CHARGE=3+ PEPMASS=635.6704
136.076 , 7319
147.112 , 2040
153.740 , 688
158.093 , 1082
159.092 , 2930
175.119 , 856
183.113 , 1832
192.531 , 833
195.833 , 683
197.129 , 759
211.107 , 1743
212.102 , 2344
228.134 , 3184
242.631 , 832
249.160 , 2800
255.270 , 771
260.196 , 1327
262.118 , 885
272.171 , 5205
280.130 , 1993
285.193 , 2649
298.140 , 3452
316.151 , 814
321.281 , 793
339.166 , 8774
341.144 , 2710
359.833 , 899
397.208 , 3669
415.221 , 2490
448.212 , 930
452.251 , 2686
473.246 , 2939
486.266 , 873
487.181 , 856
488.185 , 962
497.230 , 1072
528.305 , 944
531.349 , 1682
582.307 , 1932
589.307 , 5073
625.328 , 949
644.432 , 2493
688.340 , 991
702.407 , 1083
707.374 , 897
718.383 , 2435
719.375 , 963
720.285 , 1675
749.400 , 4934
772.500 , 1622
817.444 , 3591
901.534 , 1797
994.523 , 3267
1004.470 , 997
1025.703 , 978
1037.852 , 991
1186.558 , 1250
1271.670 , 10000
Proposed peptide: (cam)-VKPNEYTDEQLSALIK [low] or VK(cam)PNEYTDEQLSALIK [very low]
Peak annotations for the leading candidate:
- 147.112: y1
- 260.196: y2
- 531.349: y5
- 644.432: y6
- 772.500: y7
- 901.534: y8
- 285.193: b2
- 625.328: b5
- 1004.470: b8
- 183.113: b3-NH3^2
- 136.076: imm(Y)

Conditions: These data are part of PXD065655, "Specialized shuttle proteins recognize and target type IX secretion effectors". The sample derives from Flavobacterium johnsoniae. Sample conditions: strain: CJ1827 (streptomycin-resistant derivative of ATCC 17061); material: cell lysate; medium: Casitone Yeast Extract (CYE); extract: anti-GFP co-immunoprecipitation after DSSO cross-linking. Proteins were digested with trypsin. Instrument of acquisition: Q Exactive Plus. The peak lists were processed by MaxQuant, which moves fragments of known charge to their 1+ m/z.